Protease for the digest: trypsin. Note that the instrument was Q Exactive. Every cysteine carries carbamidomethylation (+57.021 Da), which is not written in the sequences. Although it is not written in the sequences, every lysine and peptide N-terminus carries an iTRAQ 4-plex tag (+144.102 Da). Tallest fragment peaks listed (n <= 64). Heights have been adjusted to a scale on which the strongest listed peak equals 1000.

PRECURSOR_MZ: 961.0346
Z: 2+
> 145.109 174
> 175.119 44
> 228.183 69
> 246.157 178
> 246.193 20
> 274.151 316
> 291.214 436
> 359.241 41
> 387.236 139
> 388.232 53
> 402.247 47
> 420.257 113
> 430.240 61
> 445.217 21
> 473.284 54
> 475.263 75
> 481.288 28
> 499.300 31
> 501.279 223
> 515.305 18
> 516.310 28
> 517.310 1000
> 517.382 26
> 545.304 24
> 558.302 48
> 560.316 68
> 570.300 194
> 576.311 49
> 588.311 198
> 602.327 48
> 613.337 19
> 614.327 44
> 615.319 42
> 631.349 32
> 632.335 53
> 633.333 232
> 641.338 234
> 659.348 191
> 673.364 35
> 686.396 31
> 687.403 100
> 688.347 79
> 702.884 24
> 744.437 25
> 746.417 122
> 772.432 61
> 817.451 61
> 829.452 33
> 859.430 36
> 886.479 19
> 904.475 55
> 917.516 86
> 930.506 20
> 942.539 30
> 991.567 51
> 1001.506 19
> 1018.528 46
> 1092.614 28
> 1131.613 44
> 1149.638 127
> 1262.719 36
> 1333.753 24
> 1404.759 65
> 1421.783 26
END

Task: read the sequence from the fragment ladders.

The precursor ion (m/z 961.0346, charge 2+) has a neutral mass of 1920.055 Da.

The y ions, taken from the C-terminus, build up from water plus a proton (19.018):
y1 291.214: +272.196 = K(+144.10)
y2 420.257: +129.043 = E
y3 517.310: +97.053 = P
y4 632.335: +115.025 = D
y6 991.567: +359.232 = possibly K(+144.10) + S
y7 1092.614: +101.047 = T
y8 1149.638: +57.024 = G
y9 1262.719: +113.081 = L/I
y10 1333.753: +71.034 = A
End of the y ladder to MH+: 587.31 = a gap, not read here

b series | from N-terminus | start H+ (1.007):
b1 274.151: +273.144 = E with the terminal +144.10
b2 387.236: +113.085 = L/I
b3 501.279: +114.043 = N
b4 588.311: +87.032 = S
b5 659.348: +71.037 = A
b6 772.432: +113.084 = L/I
b7 829.452: +57.020 = G
b8 930.506: +101.054 = T
b? 1404.759: +474.253 = a gap, not read here
(MH+ - H2O) less the final b ion: 498.29 = a gap, not read here

Reading, N- to C-terminus: ELNSALGT[gap 359.232]DPEK (unresolved stretches are given as masses). L = Leu or Ile.

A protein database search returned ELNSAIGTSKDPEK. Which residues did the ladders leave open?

Gap 359.232 -> SK(itraq4) (359.229)
The peptide's calculated mass is 1920.053 Da.

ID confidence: 99%
Fragment annotation: y1 +K = 291.214, y2 +E = 420.257, y3 +P = 517.310, y4 +D = 632.335, y6 +SK = 991.567, y7 +T = 1092.614, y8 +G = 1149.638, y9 +I = 1262.719, y10 +A = 1333.753, b1 +E = 274.151, b2 +L = 387.236, b3 +N = 501.279, b4 +S = 588.311, b5 +A = 659.348, b6 +I = 772.432, b7 +G = 829.452, b8 +T = 930.506, b11 +SKD = 1404.759, b11^2 = 702.884, y2-H2O = 402.247, y3-H2O = 499.300, y4-H2O = 614.327, b4-H2O = 570.300, b5-H2O = 641.338, a1 = 246.157, a2 = 359.241, a3 = 473.284, a4 = 560.316, a5 = 631.349, a6 = 744.437, internal KD = 388.232, internal SKD = 475.263, internal TSKD = 576.311, tag ion = 145.109